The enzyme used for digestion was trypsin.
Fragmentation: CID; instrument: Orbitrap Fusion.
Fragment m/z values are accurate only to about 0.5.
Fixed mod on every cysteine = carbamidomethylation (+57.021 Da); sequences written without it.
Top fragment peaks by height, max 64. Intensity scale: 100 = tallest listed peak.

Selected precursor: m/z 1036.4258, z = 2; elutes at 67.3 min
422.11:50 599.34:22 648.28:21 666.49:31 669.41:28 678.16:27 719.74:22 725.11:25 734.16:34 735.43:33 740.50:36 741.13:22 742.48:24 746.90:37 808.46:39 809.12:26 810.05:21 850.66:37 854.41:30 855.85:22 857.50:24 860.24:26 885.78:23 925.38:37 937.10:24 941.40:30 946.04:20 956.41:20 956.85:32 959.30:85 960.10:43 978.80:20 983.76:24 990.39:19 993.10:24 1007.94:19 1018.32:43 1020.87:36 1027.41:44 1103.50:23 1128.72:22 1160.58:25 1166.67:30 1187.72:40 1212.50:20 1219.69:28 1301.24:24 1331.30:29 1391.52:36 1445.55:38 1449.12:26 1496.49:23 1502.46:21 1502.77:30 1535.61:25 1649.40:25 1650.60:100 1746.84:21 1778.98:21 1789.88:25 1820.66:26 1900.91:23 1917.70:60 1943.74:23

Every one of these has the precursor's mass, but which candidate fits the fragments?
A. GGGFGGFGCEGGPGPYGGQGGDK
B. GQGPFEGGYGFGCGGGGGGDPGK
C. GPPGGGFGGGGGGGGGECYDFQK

Choice C, GPPGGGFGGGGGGGGGECYDFQK. b and y ions with a match: 4 for A, 1 for B and 18 for C.

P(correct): 99%
Peak identities:
- 1650.60: b20
- 959.30: y21^2+
- 1917.70: y21
- 422.11: y3
- 1027.41: prec-H2O^2+
- 1445.55: y15
- 666.49: y13^2+
- 941.40: a14
- 1502.77: y16
- 1331.30: y13
- 1820.66: y20
- 860.24: y6
- 1160.58: y10
- 1649.40: y17
- 1535.61: b19
- 1103.50: y9
- 741.13: b10
- 599.34: a8
- 1212.50: b17
- 1007.94: y22^2+